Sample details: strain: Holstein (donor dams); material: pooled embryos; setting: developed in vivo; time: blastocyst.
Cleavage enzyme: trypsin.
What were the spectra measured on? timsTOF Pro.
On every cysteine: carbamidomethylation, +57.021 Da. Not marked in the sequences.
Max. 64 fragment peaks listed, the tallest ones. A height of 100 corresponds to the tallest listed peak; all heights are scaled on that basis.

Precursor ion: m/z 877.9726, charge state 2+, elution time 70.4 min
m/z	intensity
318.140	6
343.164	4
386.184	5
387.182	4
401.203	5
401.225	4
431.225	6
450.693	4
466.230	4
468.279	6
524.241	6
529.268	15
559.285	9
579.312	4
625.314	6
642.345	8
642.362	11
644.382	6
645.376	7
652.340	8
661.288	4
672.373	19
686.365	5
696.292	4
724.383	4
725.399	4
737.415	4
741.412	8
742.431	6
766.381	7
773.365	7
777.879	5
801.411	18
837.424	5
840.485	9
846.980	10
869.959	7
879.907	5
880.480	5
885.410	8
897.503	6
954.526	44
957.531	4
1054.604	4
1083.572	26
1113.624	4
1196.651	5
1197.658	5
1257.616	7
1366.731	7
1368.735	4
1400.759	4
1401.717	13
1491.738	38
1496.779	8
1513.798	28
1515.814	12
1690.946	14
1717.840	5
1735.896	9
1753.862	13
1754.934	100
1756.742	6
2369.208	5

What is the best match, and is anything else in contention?
LQIGM(+15.99)IEGGVVLQEPR
Certainty: 0.99

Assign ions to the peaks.
529.268,y4
642.345,y5
741.412,y6
840.485,y7
897.503,y8
954.526,y9
1083.572,y10
1196.651,y11
1513.798,y14
559.285,b5
672.373,b6
801.411,b7
625.314,y5-NH3
724.383,y6-NH3
880.480,y8-NH3
1496.779,y14-NH3
737.415,b7-CH4SO
1754.934,parent
431.225,int IGM(+15.99)I
1197.658,y11 13C

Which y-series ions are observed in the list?
y4, y5, y6, y7, y8, y9, y10, y11 and y14.

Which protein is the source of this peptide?
Large ribosomal subunit protein uL18m (MRPL18, Q3ZBR7), residues 161 to 176 (other genes whose proteins hold it: 1).